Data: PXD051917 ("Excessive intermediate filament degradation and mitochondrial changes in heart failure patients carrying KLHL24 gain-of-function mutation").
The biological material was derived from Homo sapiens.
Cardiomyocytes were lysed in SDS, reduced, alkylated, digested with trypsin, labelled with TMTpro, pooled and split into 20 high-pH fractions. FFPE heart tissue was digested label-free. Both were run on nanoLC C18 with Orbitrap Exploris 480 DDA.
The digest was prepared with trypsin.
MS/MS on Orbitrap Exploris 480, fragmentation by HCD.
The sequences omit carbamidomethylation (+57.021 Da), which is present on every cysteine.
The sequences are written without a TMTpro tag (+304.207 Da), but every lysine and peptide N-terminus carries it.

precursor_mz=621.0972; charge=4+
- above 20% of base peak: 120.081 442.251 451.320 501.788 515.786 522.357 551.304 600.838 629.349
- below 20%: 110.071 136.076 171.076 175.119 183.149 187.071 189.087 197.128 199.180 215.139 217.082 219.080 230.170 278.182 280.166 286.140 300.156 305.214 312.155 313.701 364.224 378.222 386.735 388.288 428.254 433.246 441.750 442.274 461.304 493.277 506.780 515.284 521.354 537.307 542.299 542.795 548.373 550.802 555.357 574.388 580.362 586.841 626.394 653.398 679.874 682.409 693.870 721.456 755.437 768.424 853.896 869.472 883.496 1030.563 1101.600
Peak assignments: y1+ at 451.320, y2+ at 522.357, y3+ at 653.398, y4+ at 768.424, y5+ at 869.472, b1+ at 442.274, b2+ at 555.357, b2++ at 278.182, b3+ at 626.394, b3++ at 313.701, b4+ at 755.437, b4++ at 378.222, b5+ at 883.496, b5++ at 442.251, b6+ at 1030.563, b6++ at 515.786, b7+ at 1101.600, b7++ at 551.304, b8++ at 600.838, b9++ at 629.349, b10++ at 693.870, b5-H2O++ at 433.246, b6-H2O++ at 506.780, b7-H2O++ at 542.299, b7-NH3++ at 542.795, internal GE at 187.071, internal TD-CO at 189.087, internal IT-H2O at 197.128, internal IT at 215.139, internal TD at 217.082, internal VGE at 286.140, internal GEI at 300.156, H immonium at 110.071, F immonium at 120.081, intact tag at 305.214
Hits:
  HLAEQFAVGEIITDMAK | 0.99
Mods: only the fixed ones | Chemical formula: C99[13C]14H183N23[15N]4O32S | Theoretical neutral mass: 2480.3594 Da | Precursor mass error: +0.1 ppm | Intensity explained: 79% | Source protein: Serine/threonine-protein kinase VRK1 (VRK1, Q99986) | Position in protein: 18-34 | Organism: Homo sapiens | Precursor neutral mass: 2480.360 Da | Stretches of unproven order: none